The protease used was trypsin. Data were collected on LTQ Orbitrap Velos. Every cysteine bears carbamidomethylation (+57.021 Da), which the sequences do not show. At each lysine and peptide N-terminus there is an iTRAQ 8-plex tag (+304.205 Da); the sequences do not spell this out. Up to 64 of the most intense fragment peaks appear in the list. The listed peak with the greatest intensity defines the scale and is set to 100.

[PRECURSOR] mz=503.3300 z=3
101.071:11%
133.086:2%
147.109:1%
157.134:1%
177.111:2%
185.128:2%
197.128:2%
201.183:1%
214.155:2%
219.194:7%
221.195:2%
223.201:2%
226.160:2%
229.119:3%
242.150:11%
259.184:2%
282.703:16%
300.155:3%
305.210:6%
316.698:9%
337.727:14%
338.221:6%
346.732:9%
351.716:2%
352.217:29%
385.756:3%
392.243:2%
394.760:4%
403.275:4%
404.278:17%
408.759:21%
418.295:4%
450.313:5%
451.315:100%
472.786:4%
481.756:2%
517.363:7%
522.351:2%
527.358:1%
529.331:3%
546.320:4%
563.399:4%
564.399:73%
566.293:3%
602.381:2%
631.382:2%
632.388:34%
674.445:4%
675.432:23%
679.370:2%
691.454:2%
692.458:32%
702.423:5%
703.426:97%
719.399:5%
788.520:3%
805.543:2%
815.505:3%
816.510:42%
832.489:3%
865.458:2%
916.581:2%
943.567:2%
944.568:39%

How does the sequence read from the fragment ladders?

The uncharged mass of the precursor at m/z 503.3300 (3+) is 1506.968 Da.

Here is the y series, read from the C-terminus and starting from water plus a proton (19.018):
y1 451.315: +432.297 = K(+304.21)
y2 564.399: +113.084 = L/I
y3 692.458: +128.059 = Q
y4 805.543: +113.085 = L/I
End of the y ladder to MH+: 702.43 = a gap, not read here

Series: b; read from: N-terminus; start: a proton (1.007):
b1 404.278: +403.271 = V with the terminal +304.21
b2 517.363: +113.085 = L/I
b3 632.388: +115.025 = D
b4 703.426: +71.038 = A
b5 816.510: +113.084 = L/I
b6 944.568: +128.058 = Q
MH+ less water exceeds the last b ion by 545.40, corresponding to tentatively K(+304.21) + L/I, order unknown

Answer: the peptide is VLDALQIK, with calculated mass 1506.959 Da. The masses do not tell L from I, so that choice is not read from the ladders.

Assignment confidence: very high
What each peak is: 101.071 -> immonium Q | 157.134 -> internal-AL-CO | 185.128 -> internal-AL | 214.155 -> internal-LQ-CO | 226.160 -> y1++ | 229.119 -> internal-LD | 242.150 -> internal-LQ | 282.703 -> y2++ | 300.155 -> internal-LDA | 305.210 -> cleaved tag | 338.221 -> y3-NH3++ | 346.732 -> y3++ | 394.760 -> y4-NH3++ | 403.275 -> y4++ | 404.278 -> b1 | 451.315 -> y1 | 517.363 -> b2 | 564.399 -> y2 | 632.388 -> b3 | 674.445 -> y3-H2O | 675.432 -> y3-NH3 | 692.458 -> y3 | 703.426 -> b4 | 788.520 -> y4-NH3 | 805.543 -> y4 | 816.510 -> b5 | 944.568 -> b6